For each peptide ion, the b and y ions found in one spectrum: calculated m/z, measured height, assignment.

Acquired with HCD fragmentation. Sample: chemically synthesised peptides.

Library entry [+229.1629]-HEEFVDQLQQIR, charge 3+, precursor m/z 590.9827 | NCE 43
175.1190; 360 "y(1)+" / 184.1182; 70 "b(1)++" / 248.6395; 250 "b(2)++" / 288.2030; 120 "y(2)+" / 313.1608; 599 "b(3)++" / 367.2291; 729 "b(1)+" / 386.6950; 220 "b(4)++" / 416.2616; 170 "y(3)+" /
436.2292; 10 "b(5)++" / 493.7427; 40 "b(6)++" / 496.2717; 549 "b(2)+" / 544.3202; 360 "y(4)+" / 625.3143; 999 "b(3)+" / 657.4042; 250 "y(5)+" / 772.3827; 310 "b(4)+" / 785.4628; 190 "y(6)+" /
871.4511; 40 "b(5)+" / 900.4897; 220 "y(7)+" / 986.4781; 80 "b(6)+" / 999.5582; 40 "y(8)+" / 1114.5366; 10 "b(7)+"

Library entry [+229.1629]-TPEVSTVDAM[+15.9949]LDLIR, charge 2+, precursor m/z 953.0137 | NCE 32
175.1190; 180 "y(1)+" / 288.2030; 20 "y(2)+" / 331.2179; 999 "b(1)+" / 401.2871; 360 "y(3)+" / 516.3140; 50 "y(4)+" / 557.3132; 190 "b(3)+" / 629.3981; 30 "y(5)+" / 656.3817; 140 "b(4)+" /
743.4137; 60 "b(5)+" / 787.9084; 50 "y(14)++" / 844.4614; 50 "b(6)+" / 847.4706; 190 "y(7)+" / 943.5298; 70 "b(7)+" / 962.4976; 30 "y(8)+" / 1058.5568; 250 "b(8)+" / 1061.5659; 30 "y(9)+" /
1129.5939; 40 "b(9)+" / 1249.6456; 60 "y(11)+" / 1574.8094; 70 "y(14)+"

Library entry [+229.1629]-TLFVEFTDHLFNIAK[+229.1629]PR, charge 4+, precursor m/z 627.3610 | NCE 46
175.1190; 120 "y(1)+" / 272.1717; 180 "y(2)+" / 331.2179; 649 "b(1)+" / 350.7370; 20 "y(4)++" / 407.2790; 20 "y(5)++" / 444.3019; 999 "b(2)+" / 464.3005; 30 "y(6)++" / 537.8347; 100 "y(7)++" /
591.3704; 989 "b(3)+" / 594.3767; 70 "y(8)++" / 629.4296; 40 "y(3)+" / 662.9062; 20 "y(9)++" / 690.4388; 300 "b(4)+" / 700.4667; 120 "y(4)+" / 813.5508; 50 "y(5)+" / 819.4814; 240 "b(5)+" /
927.5937; 110 "y(6)+" / 966.5498; 30 "b(6)+" / 1074.6621; 170 "y(7)+" / 1182.6244; 40 "b(8)+" / 1187.7462; 70 "y(8)+" / 1324.8051; 10 "y(9)+"

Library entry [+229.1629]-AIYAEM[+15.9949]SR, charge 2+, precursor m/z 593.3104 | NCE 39
175.1190; 739 "y(1)+" / 262.1510; 270 "y(2)+" / 301.2073; 869 "b(1)+" / 409.1864; 130 "y(3)+" / 414.2914; 699 "b(2)+" / 577.3547; 689 "b(3)+" / 609.2661; 50 "y(5)+" / 648.3918; 739 "b(4)+" /
772.3294; 60 "y(6)+" / 777.4344; 999 "b(5)+" / 885.4135; 80 "y(7)+" / 924.4698; 50 "b(6)+" / 1011.5018; 40 "b(7)+"

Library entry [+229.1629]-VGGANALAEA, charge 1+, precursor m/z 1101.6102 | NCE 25
329.2386; 250 "b(1)+" / 386.2601; 90 "b(2)+" / 403.2187; 10 "y(4)+" / 443.2816; 80 "b(3)+" / 514.3187; 210 "b(4)+" / 628.3616; 310 "b(5)+" / 699.3987; 589 "b(6)+" / 773.3788; 80 "y(9)+" /
812.4828; 999 "b(7)+" / 883.5199; 789 "b(8)+" / 1012.5625; 879 "b(9)+"

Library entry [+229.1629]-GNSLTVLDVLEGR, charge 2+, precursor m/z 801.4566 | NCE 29
175.1190; 2 "y(1)+" / 232.1404; 7 "y(2)+" / 287.1917; 1 "b(1)+" / 361.1830; 1 "y(3)+" / 401.2346; 2 "b(2)+" / 488.2666; 1 "b(3)+" / 573.3355; 16 "y(5)+" / 601.3507; 2 "b(4)+" /
688.3624; 1 "y(6)+" / 702.3984; 2 "b(5)+" / 801.4465; 999 "y(7)+" / 900.5149; 1 "y(8)+" / 914.5508; 1 "b(7)+" / 1001.5626; 3 "y(9)+" / 1029.5778; 14 "b(8)+" / 1114.6466; 1 "y(10)+" /
1128.6462; 3 "b(9)+" / 1201.6787; 1 "y(11)+" / 1241.7302; 2 "b(10)+" / 1315.7216; 1 "y(12)+" / 1370.7728; 4 "b(11)+" / 1427.7943; 1 "b(12)+"

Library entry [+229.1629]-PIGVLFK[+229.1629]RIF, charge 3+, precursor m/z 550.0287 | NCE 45
166.0863; 70 "y(1)+" / 327.2230; 40 "b(1)+" / 435.2714; 90 "y(3)+" / 440.3070; 200 "b(2)+" / 497.3285; 999 "b(3)+" / 596.3969; 669 "b(4)+" / 604.8895; 110 "y(8)++" / 607.4073; 220 "b(7)++" /
661.4315; 70 "y(9)++" / 709.4810; 240 "b(5)+" / 792.5293; 70 "y(4)+" / 856.5494; 80 "b(6)+" / 939.5977; 80 "y(5)+" / 1052.6818; 120 "y(6)+" / 1208.7717; 200 "y(8)+" / 1321.8557; 90 "y(9)+"

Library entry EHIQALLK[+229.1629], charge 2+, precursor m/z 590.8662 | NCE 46
267.1088; 999 "b(2)+" / 376.2757; 400 "y(1)+" / 380.1928; 220 "b(3)+" / 489.3598; 250 "y(2)+" / 508.2514; 20 "b(4)+" / 602.4438; 130 "y(3)+" / 673.4810; 120 "y(4)+" / 692.3726; 10 "b(6)+" /
801.5396; 40 "y(5)+" / 914.6236; 20 "y(6)+"

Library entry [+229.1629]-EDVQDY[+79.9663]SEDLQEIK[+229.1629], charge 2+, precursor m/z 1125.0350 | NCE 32
359.2128; 300 "b(1)+" / 376.2757; 999 "y(1)+" / 474.2397; 879 "b(2)+" / 489.3598; 440 "y(2)+" / 573.3082; 350 "b(3)+" / 618.4024; 260 "y(3)+" / 701.3668; 210 "b(4)+" / 746.4610; 200 "y(4)+" /
816.3937; 659 "b(5)+" / 859.5450; 390 "y(5)+" / 974.5720; 130 "y(6)+" / 1059.4233; 100 "b(6)+" / 1190.6466; 80 "y(8)+" / 1275.4979; 90 "b(8)+" / 1390.5249; 280 "b(9)+" / 1433.6763; 150 "y(9)+" /
1548.7032; 110 "y(10)+" / 1631.6676; 70 "b(11)+" / 1775.8302; 90 "y(12)+"

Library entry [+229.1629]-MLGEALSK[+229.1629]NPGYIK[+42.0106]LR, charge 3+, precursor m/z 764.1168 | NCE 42
175.1190; 939 "y(1)+" / 288.2030; 100 "y(2)+" / 361.2107; 999 "b(1)+" / 458.3085; 160 "y(3)+" / 474.2948; 350 "b(2)+" / 531.3162; 240 "b(3)+" / 571.3926; 100 "y(4)+" / 644.8886; 80 "b(8)++" /
660.3588; 440 "b(4)+" / 680.4191; 30 "y(9)++" / 701.9100; 140 "b(9)++" / 731.3959; 330 "b(5)+" / 734.4559; 80 "y(5)+" / 778.9471; 100 "b(11)++" / 791.4774; 80 "y(6)+" / 844.4800; 160 "b(6)+" /
860.4788; 40 "b(12)++" / 888.5302; 470 "y(7)+" / 909.0278; 30 "y(14)++" / 917.0209; 30 "b(13)++" / 931.5120; 100 "b(7)+" / 1002.5731; 170 "y(8)+" / 1402.8129; 30 "b(9)+" / 1446.8630; 40 "y(10)+"

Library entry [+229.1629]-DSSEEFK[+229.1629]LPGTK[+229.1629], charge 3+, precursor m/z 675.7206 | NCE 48
345.1971; 899 "b(1)+" / 376.2757; 529 "y(1)+" / 432.2292; 290 "b(2)+" / 519.2612; 260 "b(3)+" / 534.3448; 260 "y(3)+" / 631.3976; 999 "y(4)+" / 641.3400; 190 "b(7)++" / 648.3038; 470 "b(4)+" /
697.8820; 30 "b(8)++" / 744.4817; 130 "y(5)+" / 777.3464; 679 "b(5)+" / 924.4148; 230 "b(6)+"

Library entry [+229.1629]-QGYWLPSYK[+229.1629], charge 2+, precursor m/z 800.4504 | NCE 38
358.2288; 300 "b(1)+" / 376.2757; 260 "y(1)+" / 415.2502; 240 "b(2)+" / 539.3391; 140 "y(2)+" / 578.3136; 490 "b(3)+" / 626.3711; 80 "y(3)+" / 723.4238; 999 "y(4)+" / 764.3929; 470 "b(4)+" /
836.5079; 160 "y(5)+" / 877.4769; 290 "b(5)+" / 1022.5872; 50 "y(6)+" / 1061.5618; 20 "b(7)+" / 1185.6505; 10 "y(7)+" / 1224.6251; 10 "b(8)+" / 1242.6720; 40 "y(8)+"

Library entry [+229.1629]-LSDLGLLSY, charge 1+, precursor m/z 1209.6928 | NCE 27
343.2543; 110 "b(1)+" / 430.2863; 70 "b(2)+" / 545.3132; 529 "b(3)+" / 658.3973; 310 "b(4)+" / 715.4188; 280 "b(5)+" / 828.5028; 829 "b(6)+" / 867.4458; 10 "y(8)+" / 941.5869; 999 "b(7)+" /
1028.6189; 460 "b(8)+"